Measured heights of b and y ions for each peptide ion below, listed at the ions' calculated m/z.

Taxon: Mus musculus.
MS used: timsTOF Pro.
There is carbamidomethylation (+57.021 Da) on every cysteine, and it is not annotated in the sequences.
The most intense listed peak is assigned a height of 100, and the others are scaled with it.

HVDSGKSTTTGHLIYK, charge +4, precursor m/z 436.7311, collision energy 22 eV
(310.176,36) = y2
(312.659,43) = b6²⁺
(337.205,55) = y5²⁺
(352.162,34) = b3
(356.175,13) = b7²⁺
(365.716,21) = y6²⁺
(406.698,40) = b8²⁺
(416.240,42) = y7²⁺
(423.260,33) = y3
(439.194,24) = b4
(457.222,29) = b9²⁺
(466.764,40) = y8²⁺
(496.215,73) = b5
(507.746,36) = b10²⁺
(517.287,29) = y9²⁺
(536.257,27) = b11²⁺
(536.344,70) = y4
(560.803,56) = y10²⁺
(604.786,100) = b12²⁺
(624.310,28) = b6
(624.851,18) = y11²⁺
(653.362,15) = y12²⁺
(661.328,33) = b13²⁺
(673.403,23) = y5
(696.878,48) = y13²⁺
(711.342,7) = b7
(717.870,42) = b14²⁺
(730.425,32) = y6
(754.391,44) = y14²⁺
(831.472,18) = y7
(932.520,10) = y8
(1014.485,19) = b10

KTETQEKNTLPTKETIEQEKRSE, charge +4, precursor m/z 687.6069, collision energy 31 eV
(359.193,5) = b3
(388.698,28) = y6²⁺
(391.194,14) = y3
(423.222,21) = b7²⁺
(453.220,20) = y7²⁺
(460.240,18) = b4
(480.243,17) = b8²⁺
(509.762,6) = y8²⁺
(519.289,16) = y4
(530.767,26) = b9²⁺
(560.286,27) = y9²⁺
(587.309,37) = b10²⁺
(588.299,22) = b5
(624.807,17) = y10²⁺
(648.331,28) = y5
(686.359,9) = b12²⁺
(688.854,45) = y11²⁺
(717.341,22) = b6
(739.378,34) = y12²⁺
(750.407,21) = b13²⁺
(776.390,26) = y6
(787.905,100) = y13²⁺
(814.928,18) = b14²⁺
(844.447,13) = y14²⁺
(845.436,11) = b7
(865.452,16) = b15²⁺
(894.971,23) = y15²⁺
(905.432,13) = y7
(921.994,6) = b16²⁺
(951.992,2) = y16²⁺
(959.479,14) = b8
(1016.039,32) = y17²⁺
(1018.516,5) = y8
(1060.527,13) = b9
(1080.561,14) = y18²⁺

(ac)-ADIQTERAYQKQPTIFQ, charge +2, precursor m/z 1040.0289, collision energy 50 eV
(342.166,55) = b3
(508.277,100) = y4
(605.329,82) = y5
(733.388,83) = y6
(856.416,82) = b7
(861.483,61) = y7

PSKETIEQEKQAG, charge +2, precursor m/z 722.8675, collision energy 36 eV
(313.187,40) = b3
(403.230,40) = y4
(442.230,98) = b4
(532.273,43) = y5
(543.277,57) = b5
(656.361,100) = b6
(660.331,57) = y6
(785.404,65) = b7
(789.374,49) = y7
(902.458,25) = y8
(913.463,45) = b8
(1003.505,42) = y9
(1042.505,56) = b9

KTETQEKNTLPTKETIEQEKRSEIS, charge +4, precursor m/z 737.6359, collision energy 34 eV
(359.193,19) = b3
(360.206,25) = y6²⁺
(423.222,41) = b7²⁺
(435.209,21) = y4
(480.243,26) = b8²⁺
(488.757,39) = y8²⁺
(530.767,22) = b9²⁺
(553.278,24) = y9²⁺
(587.309,41) = b10²⁺
(588.299,35) = b5
(591.310,16) = y5
(609.820,36) = y10²⁺
(635.836,21) = b11²⁺
(660.344,23) = y11²⁺
(686.359,29) = b12²⁺
(717.341,27) = b6
(719.405,21) = y6
(724.865,26) = y12²⁺
(750.407,15) = b13²⁺
(788.912,29) = y13²⁺
(839.436,27) = y14²⁺
(845.436,27) = b7
(848.447,8) = y7
(865.452,21) = b15²⁺
(887.963,100) = y15²⁺
(921.994,19) = b16²⁺
(944.505,21) = y16²⁺
(959.479,17) = b8
(976.506,20) = y8
(986.515,23) = b17²⁺
(995.029,29) = y17²⁺
(1050.545,9) = b18²⁺
(1052.050,23) = y18²⁺
(1060.527,30) = b9

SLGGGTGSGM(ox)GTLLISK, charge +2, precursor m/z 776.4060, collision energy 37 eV
(347.229,82) = y3
(372.188,97) = b5
(460.313,34) = y4
(573.397,77) = y5
(617.289,38) = b8
(731.466,100) = y7
(935.523,57) = y9
(1022.555,77) = y10
(1079.577,15) = y11
(1092.499,40) = b13

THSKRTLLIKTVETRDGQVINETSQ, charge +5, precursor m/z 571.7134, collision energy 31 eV
(469.283,19) = b8²⁺
(525.825,62) = b9²⁺
(589.872,41) = b10²⁺
(640.396,52) = b11²⁺
(689.930,49) = b12²⁺
(691.326,7) = y6
(711.390,33) = b6
(754.451,40) = b13²⁺
(824.474,36) = b7
(937.558,45) = b8
(940.539,19) = b16²⁺
(1033.079,68) = b18²⁺
(1050.642,40) = b9
(1082.614,100) = b19²⁺

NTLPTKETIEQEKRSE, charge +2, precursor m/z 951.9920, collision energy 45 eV
(329.182,39) = b3
(391.194,100) = y3
(426.235,41) = b4
(519.289,43) = y4
(527.282,43) = b5
(648.331,47) = y5
(655.377,48) = b6
(776.390,42) = y6
(784.420,87) = b7
(885.468,38) = b8
(905.432,77) = y7
(998.552,43) = b9
(1018.516,69) = y8

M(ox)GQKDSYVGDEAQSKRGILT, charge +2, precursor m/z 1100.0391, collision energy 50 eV
(461.218,100) = b4
(559.356,59) = y5
(576.245,73) = b5
(663.277,41) = b6
(687.451,97) = y6
(774.483,100) = y7
(826.340,32) = b7
(925.408,71) = b8
(1097.457,75) = b10